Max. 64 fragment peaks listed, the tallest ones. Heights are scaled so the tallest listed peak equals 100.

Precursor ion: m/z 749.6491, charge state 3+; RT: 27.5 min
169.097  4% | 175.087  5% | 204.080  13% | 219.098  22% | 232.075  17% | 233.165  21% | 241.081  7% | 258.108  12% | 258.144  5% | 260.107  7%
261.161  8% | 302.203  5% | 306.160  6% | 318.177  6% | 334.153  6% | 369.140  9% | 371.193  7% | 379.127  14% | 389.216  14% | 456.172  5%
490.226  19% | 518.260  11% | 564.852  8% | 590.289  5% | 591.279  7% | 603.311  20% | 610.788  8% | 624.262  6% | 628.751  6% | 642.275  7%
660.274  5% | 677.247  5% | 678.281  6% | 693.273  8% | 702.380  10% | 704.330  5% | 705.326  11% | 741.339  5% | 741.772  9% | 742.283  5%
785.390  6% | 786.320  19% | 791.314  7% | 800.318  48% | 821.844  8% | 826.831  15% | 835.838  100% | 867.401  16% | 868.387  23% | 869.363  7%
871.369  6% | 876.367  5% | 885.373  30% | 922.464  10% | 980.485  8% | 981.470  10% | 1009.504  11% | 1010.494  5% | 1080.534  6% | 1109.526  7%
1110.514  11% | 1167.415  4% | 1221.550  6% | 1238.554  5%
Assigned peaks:
y2 +AE 219.098
y3 +C(+57.02) 379.127
b2 +FW 334.153
b10^2 628.751
b11^2 +E 693.273
b13^2 +DV 800.318
b14^2 +A 835.838
b15^2 +V 885.373
b12-18^2 741.772
b13-18^2 791.314
b14-18^2 826.831
b15-18^2 876.367
a2 306.160
Likeliest peptide: FWGQHDC(+57.02)SHTEDVAVVC(+57.02)AE
Estimated confidence: 90%
Alternative assignments: none in contention
Modified residues: carbamidomethylation on C7 and carbamidomethylation on C17 | Chemical formula: C95H135N27O33S2 | Intensity explained: 38% | Cleavages seen: 8 of 18 | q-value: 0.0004 | From protein: CD5 antigen-like (CD5L, A0A384CWW9) | Location: 354-372 | Measured neutral mass: 2245.925 Da

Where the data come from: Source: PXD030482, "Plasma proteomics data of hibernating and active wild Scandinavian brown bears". Sample origin: Ursus arctos arctos. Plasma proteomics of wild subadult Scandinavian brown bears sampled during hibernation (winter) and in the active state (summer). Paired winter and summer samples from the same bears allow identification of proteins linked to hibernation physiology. The digest was prepared with trypsin. Fragment spectra were generated by HCD and measured on Q Exactive HF.